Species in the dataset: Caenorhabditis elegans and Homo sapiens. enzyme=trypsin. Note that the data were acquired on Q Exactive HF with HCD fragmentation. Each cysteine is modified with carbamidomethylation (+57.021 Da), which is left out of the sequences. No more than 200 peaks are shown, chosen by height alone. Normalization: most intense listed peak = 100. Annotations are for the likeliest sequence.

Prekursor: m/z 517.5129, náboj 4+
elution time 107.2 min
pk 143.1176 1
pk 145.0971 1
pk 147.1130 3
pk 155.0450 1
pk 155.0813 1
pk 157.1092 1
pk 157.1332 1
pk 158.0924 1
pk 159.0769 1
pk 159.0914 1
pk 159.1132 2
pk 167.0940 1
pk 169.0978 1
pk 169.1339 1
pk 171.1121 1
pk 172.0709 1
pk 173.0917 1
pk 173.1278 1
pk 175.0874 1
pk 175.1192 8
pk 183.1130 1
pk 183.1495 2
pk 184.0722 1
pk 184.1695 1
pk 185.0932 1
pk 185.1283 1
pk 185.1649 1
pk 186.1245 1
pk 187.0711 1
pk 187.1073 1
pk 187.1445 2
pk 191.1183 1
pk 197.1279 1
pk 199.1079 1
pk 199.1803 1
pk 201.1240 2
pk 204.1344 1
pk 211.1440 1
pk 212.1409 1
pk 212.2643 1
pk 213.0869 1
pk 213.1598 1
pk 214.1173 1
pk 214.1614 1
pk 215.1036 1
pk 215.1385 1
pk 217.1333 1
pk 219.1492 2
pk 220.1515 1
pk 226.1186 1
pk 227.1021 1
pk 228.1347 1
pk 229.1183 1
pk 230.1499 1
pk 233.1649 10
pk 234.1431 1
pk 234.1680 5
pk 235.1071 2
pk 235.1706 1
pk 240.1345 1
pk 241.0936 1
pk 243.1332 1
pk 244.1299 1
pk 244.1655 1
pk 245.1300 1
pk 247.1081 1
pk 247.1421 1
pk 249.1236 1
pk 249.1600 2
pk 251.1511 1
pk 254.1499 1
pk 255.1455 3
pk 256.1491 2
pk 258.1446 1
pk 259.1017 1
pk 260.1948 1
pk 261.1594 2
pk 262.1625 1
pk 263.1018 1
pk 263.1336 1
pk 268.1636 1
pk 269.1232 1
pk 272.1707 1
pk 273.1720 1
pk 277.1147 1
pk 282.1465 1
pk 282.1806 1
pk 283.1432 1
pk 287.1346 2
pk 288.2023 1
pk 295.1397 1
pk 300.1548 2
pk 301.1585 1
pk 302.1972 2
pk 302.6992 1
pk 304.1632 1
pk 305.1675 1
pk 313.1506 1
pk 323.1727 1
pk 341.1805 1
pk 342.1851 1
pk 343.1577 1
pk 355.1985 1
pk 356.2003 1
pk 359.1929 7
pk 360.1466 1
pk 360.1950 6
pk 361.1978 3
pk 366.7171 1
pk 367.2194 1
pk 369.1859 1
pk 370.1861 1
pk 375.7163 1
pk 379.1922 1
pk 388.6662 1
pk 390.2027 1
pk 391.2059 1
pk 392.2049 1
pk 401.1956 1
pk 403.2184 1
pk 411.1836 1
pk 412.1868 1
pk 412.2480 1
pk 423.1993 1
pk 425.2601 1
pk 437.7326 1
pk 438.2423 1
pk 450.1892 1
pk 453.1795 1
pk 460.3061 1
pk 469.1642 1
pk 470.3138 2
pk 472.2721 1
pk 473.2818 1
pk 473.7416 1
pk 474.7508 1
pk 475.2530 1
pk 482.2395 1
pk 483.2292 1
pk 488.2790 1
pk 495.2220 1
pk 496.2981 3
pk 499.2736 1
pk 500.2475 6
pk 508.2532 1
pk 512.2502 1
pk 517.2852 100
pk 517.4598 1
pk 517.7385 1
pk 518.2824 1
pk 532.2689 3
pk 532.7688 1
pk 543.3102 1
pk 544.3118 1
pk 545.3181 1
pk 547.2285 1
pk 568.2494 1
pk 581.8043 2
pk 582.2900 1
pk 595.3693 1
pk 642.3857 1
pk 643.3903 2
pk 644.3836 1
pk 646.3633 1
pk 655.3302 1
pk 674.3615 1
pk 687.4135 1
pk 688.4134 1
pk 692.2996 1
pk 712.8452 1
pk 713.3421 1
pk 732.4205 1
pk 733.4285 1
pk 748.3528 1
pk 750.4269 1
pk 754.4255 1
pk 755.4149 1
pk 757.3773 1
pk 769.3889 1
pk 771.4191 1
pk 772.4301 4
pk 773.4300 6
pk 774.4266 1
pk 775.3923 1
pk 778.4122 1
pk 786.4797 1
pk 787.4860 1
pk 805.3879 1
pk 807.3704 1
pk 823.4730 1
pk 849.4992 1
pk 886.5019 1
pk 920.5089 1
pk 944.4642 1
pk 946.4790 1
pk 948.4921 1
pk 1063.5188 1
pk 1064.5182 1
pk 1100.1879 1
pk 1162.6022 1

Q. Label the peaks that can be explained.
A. 175.1192 y1, 532.2689 y9^2+, 496.2981 y4, 581.8043 y10^2+, 595.3693 y5, 1063.5188 y9, 732.4205 y6, 713.3421 y12^2+ 13C, 474.7508 y8^2+, 712.8452 y12^2+, 172.0709 b2, 948.4921 y8, 425.2601 y3, 655.3302 y11^2+, 288.2023 y2, 366.7171 y6^2+, 532.7688 y9^2+ 13C, 158.0924 y1-17, 769.3889 y13^2+, 240.1345 y4-17^2+, 475.2530 y8^2+ 13C, 259.1017 b3, 1162.6022 y10, 733.4285 y6 13C, 155.0450 b2-17, 241.0936 b3-18, 1064.5182 y9 13C, 512.2502 b6-18, 157.1092 y1-18, 367.2194 y6^2+ 13C

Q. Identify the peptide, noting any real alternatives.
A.
1) GNSVTAIDFVDSEHVAHIR (0.99)

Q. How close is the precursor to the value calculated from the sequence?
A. The theoretical m/z is 517.5118, which gives an error of +2.1 ppm.